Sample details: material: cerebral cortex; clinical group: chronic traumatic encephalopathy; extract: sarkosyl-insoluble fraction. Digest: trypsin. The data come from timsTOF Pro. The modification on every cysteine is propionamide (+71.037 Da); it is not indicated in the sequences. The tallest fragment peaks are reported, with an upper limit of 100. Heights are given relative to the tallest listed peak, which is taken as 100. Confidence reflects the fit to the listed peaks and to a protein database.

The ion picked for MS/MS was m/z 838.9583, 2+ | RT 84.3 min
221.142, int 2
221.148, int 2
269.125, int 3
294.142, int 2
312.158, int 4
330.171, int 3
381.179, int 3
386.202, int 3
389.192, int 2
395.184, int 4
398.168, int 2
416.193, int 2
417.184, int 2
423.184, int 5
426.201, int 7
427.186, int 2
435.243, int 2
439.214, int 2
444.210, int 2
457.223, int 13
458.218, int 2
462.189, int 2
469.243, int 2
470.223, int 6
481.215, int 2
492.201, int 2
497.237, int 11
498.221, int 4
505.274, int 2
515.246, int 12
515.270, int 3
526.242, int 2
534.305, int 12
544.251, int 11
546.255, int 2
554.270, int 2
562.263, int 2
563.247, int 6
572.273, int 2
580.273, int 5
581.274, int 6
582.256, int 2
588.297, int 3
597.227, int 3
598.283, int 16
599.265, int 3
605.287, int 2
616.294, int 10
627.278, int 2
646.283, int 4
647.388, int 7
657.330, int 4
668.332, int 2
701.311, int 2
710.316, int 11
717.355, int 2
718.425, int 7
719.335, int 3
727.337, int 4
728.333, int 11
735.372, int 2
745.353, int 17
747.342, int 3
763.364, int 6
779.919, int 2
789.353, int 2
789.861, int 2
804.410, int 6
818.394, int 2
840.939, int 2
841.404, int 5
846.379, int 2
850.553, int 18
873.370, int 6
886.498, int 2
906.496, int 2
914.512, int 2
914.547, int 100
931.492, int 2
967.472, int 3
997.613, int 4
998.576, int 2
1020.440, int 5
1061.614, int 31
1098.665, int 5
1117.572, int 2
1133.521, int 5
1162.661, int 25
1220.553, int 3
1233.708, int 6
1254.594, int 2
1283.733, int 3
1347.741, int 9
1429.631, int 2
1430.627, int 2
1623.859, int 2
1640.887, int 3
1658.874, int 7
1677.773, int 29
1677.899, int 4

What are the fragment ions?
435.243 is y_3 +M[Oxidation]LR, 534.305 is y_4 +V, 647.388 is y_5 +I, 718.425 is y_6 +A, 914.547 is y_8 +PV, 1061.614 is y_9 +F, 1162.661 is y_10 +T, 1233.708 is y_11 +A, 1347.741 is y_12 +N, 330.171 is b_3 +ETV, 444.210 is b_4 +N, 515.246 is b_5 +A, 616.294 is b_6 +T, 763.364 is b_7 +F, 850.553 is y_8-CH4SO, 997.613 is y_9-CH4SO, 1098.665 is y_10-CH4SO, 312.158 is b_3-H2O, 426.201 is b_4-H2O, 427.186 is b_4-NH3, 497.237 is b_5-H2O, 498.221 is b_5-NH3, 598.283 is b_6-H2O, 599.265 is b_6-NH3, 745.353 is b_7-H2O, 588.297 is a_6, 386.202 is internal TVNA

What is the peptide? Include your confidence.
1. ETVNATFPVAIVM[Oxidation]LR [confident]

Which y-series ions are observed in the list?
y3, y4, y5, y6, y8, y9, y10, y11 and y12.

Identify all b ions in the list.
b3, b4, b5, b6 and b7.